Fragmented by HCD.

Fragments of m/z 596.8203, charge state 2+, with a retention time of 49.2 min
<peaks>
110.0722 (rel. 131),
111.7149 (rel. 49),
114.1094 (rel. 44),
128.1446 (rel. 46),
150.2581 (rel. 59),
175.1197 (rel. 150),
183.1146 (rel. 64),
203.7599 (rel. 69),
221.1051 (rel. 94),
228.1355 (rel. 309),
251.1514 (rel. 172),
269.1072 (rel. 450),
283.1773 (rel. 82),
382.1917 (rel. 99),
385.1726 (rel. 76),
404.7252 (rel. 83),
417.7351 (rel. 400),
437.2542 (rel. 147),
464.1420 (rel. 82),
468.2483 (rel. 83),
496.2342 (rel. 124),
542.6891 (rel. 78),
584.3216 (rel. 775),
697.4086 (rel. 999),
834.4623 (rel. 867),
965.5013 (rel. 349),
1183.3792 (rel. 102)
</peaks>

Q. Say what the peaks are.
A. 110.0722 -> imm. H | 175.1197 -> y1 | 228.1355 -> b3 | 251.1514 -> int(HL) | 269.1072 -> int(MH) | 382.1917 -> int(MHL) | 417.7351 -> y6^2 | 437.2542 -> y3 | 496.2342 -> b5 | 584.3216 -> y4 | 697.4086 -> y5 | 834.4623 -> y6 | 965.5013 -> y7

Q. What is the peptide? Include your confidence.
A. AGVMHLFYVR
Probability: 99%

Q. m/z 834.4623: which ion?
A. That's y6 at m/z 834.4623, in other words the last 6 residues (HLFYVR), charge 1+.

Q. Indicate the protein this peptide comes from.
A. Sphingosine kinase 1 (SPHK1, Q9NYA1), residues 282 to 291.

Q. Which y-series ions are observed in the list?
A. y1, y3, y4, y5, y6 and y7.